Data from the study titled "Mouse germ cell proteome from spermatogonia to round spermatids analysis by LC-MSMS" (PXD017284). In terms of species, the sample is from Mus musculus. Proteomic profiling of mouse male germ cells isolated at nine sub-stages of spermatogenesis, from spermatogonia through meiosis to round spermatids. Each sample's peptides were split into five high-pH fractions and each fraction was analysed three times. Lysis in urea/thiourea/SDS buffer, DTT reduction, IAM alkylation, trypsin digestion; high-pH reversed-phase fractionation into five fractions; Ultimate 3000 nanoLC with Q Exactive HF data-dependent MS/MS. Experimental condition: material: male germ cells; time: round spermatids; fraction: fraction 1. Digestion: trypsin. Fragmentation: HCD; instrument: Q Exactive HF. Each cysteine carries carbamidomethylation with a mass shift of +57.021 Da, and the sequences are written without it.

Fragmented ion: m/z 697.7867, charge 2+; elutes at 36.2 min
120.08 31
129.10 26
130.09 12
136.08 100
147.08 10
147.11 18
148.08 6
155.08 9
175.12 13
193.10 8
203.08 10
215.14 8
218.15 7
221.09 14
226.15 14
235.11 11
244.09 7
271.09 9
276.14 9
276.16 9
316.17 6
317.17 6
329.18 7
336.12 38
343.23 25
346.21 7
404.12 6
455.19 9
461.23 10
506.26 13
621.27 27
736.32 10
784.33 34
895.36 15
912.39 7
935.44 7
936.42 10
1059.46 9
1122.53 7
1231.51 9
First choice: YGDFQYCDQAK
Estimated probability: 0.99
Mods: only the fixed ones
Calculated mass: 1393.5609 Da
Bond coverage: 10 of 10
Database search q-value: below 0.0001
Protein match: E3 ubiquitin-protein ligase UBR2 (Ubr2, Q6WKZ8)
Protein positions: 274-284
Protein's organism: Mus musculus
Observed mass: 1393.559 Da
Order taken from the database: none
Assignments: imm. F = 120.08, y1-H2O = 129.10, y1-NH3 = 130.09, imm. Y = 136.08, y1 = 147.11, a2 = 193.10, b2-H2O = 203.08, y2 = 218.15, b2 = 221.09, int. DQ = 244.09, y3-NH3 = 329.18, b3 = 336.12, y3 = 346.21, int. CDQ = 404.12, y4 = 461.23, y5 = 621.27, y6 = 784.33, y7-NH3 = 895.36, y7 = 912.39, y8 = 1059.46, y10 = 1231.51